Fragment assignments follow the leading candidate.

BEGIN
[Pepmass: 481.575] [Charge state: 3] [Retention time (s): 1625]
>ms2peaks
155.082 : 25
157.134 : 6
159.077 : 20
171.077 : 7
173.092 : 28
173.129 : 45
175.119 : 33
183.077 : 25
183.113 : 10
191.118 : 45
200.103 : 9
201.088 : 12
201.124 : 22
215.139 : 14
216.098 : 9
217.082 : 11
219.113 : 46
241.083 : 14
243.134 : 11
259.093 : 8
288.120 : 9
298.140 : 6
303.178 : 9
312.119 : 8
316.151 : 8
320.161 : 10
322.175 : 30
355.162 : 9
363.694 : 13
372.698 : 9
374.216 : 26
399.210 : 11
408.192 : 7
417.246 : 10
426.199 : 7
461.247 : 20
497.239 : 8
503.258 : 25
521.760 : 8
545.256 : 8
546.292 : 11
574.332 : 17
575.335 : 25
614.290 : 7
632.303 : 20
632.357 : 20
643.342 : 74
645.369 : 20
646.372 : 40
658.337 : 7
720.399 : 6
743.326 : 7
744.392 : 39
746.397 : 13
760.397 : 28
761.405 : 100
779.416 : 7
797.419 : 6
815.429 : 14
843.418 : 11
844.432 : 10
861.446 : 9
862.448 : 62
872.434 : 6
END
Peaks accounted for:
b2	159.077
y7	843.418
y4	545.256
y9 2+	521.760
y3	408.192
y5	658.337
y7-CH4SO	779.416
Possible peptides:
- SALEAQNALHNM(+15.99)K [90%]
Monoisotopic mass: 1441.6984 Da
Explained intensity: 6%
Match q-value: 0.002
Taxon: Danio rerio
Order taken from the database: S1-A2, L3-E4, A5-Q6, N7-A8, N11-K13
Probably mixed in: VTDALNATR, 2+, precursor 480.76. Ions: y1 175.119, b2 201.124, b3 316.151, y4 461.247, y5 574.332, y6 645.369, y7 760.397, y8 861.446

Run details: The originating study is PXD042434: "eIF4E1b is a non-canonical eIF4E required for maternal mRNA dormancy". Species: Danio rerio. Digestion of the proteins employed trypsin. Fragmentation method: HCD.